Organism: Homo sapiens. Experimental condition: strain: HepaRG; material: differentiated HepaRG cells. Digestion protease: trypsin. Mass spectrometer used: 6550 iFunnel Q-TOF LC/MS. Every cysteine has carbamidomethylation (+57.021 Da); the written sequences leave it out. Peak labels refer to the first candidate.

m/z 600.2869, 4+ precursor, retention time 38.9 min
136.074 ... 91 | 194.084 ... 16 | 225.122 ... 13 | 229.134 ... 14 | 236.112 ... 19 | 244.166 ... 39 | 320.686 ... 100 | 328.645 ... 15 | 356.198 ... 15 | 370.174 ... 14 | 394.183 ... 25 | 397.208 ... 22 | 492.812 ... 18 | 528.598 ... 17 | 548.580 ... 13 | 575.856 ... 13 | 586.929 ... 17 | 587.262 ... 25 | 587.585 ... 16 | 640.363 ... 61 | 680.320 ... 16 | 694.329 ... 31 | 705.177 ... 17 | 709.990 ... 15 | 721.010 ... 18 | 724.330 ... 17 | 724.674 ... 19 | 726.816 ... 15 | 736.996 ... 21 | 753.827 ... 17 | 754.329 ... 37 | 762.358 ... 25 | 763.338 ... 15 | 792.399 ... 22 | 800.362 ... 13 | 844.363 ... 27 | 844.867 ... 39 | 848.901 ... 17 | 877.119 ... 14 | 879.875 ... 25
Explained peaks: none
Peptide: unidentified
Observed mass: 2397.118 Da